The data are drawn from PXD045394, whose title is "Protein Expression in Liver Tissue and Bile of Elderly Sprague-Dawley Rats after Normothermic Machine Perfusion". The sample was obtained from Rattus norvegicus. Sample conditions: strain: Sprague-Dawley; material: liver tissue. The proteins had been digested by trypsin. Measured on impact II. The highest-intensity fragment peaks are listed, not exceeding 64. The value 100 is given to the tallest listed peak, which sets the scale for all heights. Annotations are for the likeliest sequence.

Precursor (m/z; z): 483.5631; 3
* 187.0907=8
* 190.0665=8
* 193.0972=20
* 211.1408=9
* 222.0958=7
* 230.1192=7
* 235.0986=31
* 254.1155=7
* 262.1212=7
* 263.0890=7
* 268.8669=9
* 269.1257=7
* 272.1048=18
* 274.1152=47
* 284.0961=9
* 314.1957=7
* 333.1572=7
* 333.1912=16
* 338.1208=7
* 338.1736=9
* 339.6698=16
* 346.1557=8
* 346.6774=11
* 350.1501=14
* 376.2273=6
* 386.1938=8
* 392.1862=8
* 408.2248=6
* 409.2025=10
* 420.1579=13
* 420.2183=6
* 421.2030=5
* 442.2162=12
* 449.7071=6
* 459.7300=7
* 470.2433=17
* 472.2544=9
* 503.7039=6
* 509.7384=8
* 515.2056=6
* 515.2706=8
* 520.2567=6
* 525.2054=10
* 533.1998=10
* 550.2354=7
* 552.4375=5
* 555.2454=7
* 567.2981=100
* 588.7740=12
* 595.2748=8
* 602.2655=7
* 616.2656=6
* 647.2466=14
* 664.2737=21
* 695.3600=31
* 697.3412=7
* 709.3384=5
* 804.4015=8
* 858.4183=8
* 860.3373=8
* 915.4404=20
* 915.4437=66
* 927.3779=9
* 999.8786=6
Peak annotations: 333.19 [y3 +GTR], 470.24 [y4 +H], 567.30 [y5 +P], 695.36 [y6 +Q], 858.42 [y7 +Y], 915.44 [y8 +G], 339.67 [y6-NH3++], 421.20 [y7-NH3++], 449.71 [y8-NH3++], 272.10 [b3-H2O], 550.24 [b10-NH3++], 262.12 [a3]
Best match: GTMMIGYQPHGTR 0.99
Calculated monoisotopic mass: 1447.6700 Da
Error: -1.8 ppm
Cleavages seen: 6 of 12
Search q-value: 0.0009
Protein: Cysteine sulfinic acid decarboxylase (Csad, Q64611)
Protein positions: 449-461
Organism: Rattus norvegicus
Measured neutral mass: 1447.667 Da
Order taken from the database: G1-I5, G11-R13